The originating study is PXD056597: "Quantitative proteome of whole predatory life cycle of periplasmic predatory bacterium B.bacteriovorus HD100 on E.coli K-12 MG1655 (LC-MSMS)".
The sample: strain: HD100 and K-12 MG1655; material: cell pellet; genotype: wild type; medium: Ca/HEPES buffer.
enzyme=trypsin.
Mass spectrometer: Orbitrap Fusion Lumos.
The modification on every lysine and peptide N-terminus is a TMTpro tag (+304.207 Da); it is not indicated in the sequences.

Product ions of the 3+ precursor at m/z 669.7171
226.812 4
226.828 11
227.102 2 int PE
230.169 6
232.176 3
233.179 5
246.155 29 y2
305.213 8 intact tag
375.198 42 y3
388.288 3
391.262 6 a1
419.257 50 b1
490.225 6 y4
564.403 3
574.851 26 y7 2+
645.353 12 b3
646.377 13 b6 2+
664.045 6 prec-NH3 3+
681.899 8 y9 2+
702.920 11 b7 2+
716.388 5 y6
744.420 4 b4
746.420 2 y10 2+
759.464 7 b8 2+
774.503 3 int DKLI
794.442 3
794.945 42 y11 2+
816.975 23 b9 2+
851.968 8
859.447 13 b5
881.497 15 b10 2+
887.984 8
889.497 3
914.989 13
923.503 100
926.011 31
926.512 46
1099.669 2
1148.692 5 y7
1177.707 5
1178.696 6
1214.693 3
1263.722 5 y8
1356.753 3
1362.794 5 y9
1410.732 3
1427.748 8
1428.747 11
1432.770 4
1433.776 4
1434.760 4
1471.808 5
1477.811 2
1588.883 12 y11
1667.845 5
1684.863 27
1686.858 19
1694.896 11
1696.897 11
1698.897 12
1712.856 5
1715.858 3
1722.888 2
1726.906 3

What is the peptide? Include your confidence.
{"NPEVDKLIDEAR": "high, 99%"}

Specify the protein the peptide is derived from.
ABC-type Dipeptide transport protein, periplasmic (dppA, Q6MQU9), residues 466 to 477.

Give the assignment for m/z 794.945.
m/z 794.945 corresponds to y11 2+, i.e. the last 11 residues (PEVDKLIDEAR), charge 2+.